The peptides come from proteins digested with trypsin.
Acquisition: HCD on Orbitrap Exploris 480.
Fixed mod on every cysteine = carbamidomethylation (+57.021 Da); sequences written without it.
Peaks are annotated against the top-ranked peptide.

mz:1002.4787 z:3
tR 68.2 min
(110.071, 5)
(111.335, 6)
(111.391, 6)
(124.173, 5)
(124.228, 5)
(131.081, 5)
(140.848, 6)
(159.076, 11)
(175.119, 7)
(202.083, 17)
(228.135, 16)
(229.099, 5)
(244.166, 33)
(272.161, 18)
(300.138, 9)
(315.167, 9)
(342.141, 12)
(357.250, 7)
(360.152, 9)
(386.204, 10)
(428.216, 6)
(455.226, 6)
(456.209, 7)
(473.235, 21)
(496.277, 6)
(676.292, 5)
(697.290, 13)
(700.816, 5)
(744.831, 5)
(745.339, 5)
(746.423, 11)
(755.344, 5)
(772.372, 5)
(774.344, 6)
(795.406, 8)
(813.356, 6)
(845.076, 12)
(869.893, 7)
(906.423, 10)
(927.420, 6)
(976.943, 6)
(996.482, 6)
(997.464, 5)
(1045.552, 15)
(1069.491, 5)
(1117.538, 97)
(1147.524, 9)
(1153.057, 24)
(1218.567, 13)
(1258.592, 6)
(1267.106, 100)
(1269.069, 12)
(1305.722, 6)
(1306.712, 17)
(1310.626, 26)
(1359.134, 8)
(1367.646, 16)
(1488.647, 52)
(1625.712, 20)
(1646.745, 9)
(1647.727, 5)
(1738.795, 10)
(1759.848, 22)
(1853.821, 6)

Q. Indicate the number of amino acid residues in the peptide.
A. It has 27 residues.

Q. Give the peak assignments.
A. 175.12 = y1, 676.29 = y5, 1147.52 = y9, 1488.65 = y12, 744.83 = y12^2, 1625.71 = y13, 813.36 = y13^2, 1738.80 = y14, 869.89 = y14^2, 1853.82 = y15, 927.42 = y15^2, 976.94 = y16^2, 1117.54 = y19^2, 1153.06 = y20^2, 1218.57 = y21^2, 1267.11 = y22^2, 1310.63 = y23^2, 1367.65 = y24^2, 159.08 = b2, 272.16 = b3, 386.20 = b4, 473.24 = b5, 772.37 = b8, 1258.59 = y22-NH3^2, 1359.13 = y24-NH3^2, 455.23 = b5-H2O, 456.21 = b5-NH3, 755.34 = b8-NH3, 131.08 = a2, 244.17 = a3, 996.48 = precursor-H2O^3, 202.08 = int NS, 228.14 = int IN, 300.14 = int PMA, 315.17 = int INS, 496.28 = int PALVD, 110.07 = H immonium, 745.34 = y12^2+i

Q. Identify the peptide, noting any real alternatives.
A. SAINSPMAPALVDIHPEDTQLEENEER (99%)

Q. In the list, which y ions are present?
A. y1, y5, y9, y12, y13, y14, y15, y16, y19, y20, y21, y22, y23 and y24.